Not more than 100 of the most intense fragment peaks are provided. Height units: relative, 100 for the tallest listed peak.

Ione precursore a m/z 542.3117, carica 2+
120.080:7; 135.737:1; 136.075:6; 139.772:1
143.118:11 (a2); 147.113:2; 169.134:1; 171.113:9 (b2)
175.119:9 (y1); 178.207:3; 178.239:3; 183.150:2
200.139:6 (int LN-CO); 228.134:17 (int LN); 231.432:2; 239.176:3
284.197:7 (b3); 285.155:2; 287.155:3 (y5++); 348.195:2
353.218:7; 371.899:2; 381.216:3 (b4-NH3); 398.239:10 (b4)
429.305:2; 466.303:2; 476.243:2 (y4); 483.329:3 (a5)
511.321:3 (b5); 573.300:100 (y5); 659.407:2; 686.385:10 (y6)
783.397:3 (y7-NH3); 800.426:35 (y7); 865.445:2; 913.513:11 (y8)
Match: GLLNIPVSDR
Confidence: almost certain
Modifications: none
Share of listed intensity explained: 83%
Bond coverage: 6 of 9
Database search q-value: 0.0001
Protein: Decaprenyl-diphosphate synthase subunit 2-like (LOC113504721, A0A7E5WRK8)
Location: 155-164
Residues the ladder does not order: G1-L2, V7-D9

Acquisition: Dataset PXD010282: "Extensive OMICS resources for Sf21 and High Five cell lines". Species listed for the study: Spodoptera frugiperda and Trichoplusia ni. Conditions of this sample: strain: High Five; material: cells; extract: tryptic peptides, high pH reversed-phase prefractionated; method: MaxQuant Andromeda peak list, HCD FTMS. The peptides come from proteins digested with trypsin. The software merged each recognised isotope cluster into one peak at charge 1.